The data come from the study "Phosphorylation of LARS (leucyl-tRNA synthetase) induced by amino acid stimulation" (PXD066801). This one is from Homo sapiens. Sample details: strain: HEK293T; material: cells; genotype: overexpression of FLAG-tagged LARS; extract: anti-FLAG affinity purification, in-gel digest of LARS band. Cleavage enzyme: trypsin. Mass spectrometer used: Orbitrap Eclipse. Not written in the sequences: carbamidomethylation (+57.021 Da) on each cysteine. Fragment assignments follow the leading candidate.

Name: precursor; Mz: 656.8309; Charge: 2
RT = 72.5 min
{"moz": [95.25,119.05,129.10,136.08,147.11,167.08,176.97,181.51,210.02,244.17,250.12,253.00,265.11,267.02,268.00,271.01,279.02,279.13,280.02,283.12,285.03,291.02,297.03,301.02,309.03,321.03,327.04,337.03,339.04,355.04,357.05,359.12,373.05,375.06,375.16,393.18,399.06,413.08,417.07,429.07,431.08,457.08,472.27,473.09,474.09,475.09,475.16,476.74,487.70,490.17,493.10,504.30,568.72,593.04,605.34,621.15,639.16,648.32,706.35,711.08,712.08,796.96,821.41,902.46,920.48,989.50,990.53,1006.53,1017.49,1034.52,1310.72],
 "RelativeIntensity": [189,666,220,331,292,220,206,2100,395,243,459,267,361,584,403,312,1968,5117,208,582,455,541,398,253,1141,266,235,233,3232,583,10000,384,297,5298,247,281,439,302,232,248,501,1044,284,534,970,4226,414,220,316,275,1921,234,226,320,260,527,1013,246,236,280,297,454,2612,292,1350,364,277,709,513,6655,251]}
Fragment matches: 279.13 (y2); 393.18 (y3); 504.30 (b4); 605.34 (b5); 821.41 (b7); 920.48 (b8); 1034.52 (b9); 375.16 (y3-18); 1017.49 (b9-17); 1006.53 (a9); 648.32 (parent-17(2+)); 136.08 (Y immonium)
Proposed peptide: RSFITTDVNPY
Estimated confidence: confident, 99%
Monoisotopic mass: 1311.6459 Da | Explained intensity: 27% | Backbone bonds with an ion: 5 of 10 | Organism: Homo sapiens | Specificity: one end was not made by the enzyme